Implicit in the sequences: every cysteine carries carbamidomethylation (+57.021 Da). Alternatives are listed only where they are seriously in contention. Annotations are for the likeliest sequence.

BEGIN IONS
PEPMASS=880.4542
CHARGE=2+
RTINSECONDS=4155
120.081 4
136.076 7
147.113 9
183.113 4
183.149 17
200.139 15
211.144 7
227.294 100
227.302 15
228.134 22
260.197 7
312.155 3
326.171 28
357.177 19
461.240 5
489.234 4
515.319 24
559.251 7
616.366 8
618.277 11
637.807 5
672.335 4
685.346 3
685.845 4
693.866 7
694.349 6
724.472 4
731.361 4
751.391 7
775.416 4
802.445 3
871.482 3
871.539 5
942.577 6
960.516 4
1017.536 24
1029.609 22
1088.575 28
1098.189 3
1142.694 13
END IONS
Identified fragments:
147.113 → y1
260.197 → y2
515.319 → y5
616.366 → y6
802.445 → y7
960.516 → y9
1017.536 → y10
1088.575 → y11
228.134 → b2
357.177 → b3
559.251 → b4
672.335 → b5
200.139 → a2
Peptide: NLEW[Oxidation]IAGGTWTPSALK
Reliability: 90%
Mods: oxidation on W4 | Formula: C81H122N20O24 | Error: -0.1 ppm | Share of listed intensity explained: 37% | Bonds covered: 11 of 15 | From protein: Collagen alpha-2(VI) chain (COL6A2, P12110) | Residues: 693-708 | Taxon: Homo sapiens | Neutral mass: 1758.894 Da

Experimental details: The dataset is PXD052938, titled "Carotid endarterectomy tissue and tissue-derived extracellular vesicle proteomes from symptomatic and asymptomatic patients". Derived from Homo sapiens. Tissue was pulverised and extracted in RIPA buffer. EVs were isolated by collagenase digestion, size exclusion chromatography and density gradient ultracentrifugation. Digestion used the PreOmics iST kit (Lys-C/trypsin). Label-free LC-MS/MS was run on an Orbitrap Exploris 480. Protease: trypsin. The instrument was Orbitrap Exploris 480, and the fragmentation method was HCD.